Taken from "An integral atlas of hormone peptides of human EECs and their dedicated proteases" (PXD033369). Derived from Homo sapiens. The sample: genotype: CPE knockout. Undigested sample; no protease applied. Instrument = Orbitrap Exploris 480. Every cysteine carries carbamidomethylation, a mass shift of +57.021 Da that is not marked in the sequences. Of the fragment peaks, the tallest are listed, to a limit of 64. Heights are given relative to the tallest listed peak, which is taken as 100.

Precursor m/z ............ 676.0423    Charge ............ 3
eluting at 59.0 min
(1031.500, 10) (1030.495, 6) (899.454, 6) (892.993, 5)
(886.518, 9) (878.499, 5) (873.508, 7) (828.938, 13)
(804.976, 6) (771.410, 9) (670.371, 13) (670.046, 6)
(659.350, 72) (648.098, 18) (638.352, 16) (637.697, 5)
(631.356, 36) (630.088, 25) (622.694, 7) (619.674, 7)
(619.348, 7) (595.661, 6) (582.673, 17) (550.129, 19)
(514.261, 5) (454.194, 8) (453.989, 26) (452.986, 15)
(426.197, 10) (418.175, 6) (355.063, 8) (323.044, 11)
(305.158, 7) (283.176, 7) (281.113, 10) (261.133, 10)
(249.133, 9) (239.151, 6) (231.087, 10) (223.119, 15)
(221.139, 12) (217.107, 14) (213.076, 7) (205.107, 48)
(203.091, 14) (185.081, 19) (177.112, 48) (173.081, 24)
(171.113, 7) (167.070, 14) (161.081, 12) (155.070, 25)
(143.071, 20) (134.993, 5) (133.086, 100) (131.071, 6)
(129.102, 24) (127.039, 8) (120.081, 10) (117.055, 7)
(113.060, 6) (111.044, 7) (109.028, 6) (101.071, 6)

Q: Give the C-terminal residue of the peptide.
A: Aspartate, i.e. D.

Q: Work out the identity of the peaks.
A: 101.071 = immonium Q; 120.081 = immonium F; 171.113 = b2; 177.112 = b4-NH3^2; 281.113 = y2; 418.175 = y3; 514.261 = b10^2; 595.661 = y15^3; 619.348 = y10-H2O^2; 638.352 = y17^3; 670.046 = p-H2O^3; 670.371 = p-NH3^3; 771.410 = b8; 804.976 = b15^2; 828.938 = y14^2; 873.508 = b16^2; 886.518 = y7; 892.993 = y15^2; 899.454 = b9

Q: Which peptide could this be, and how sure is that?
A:
- LGAKDNTAQQIKKVLHFD	0.99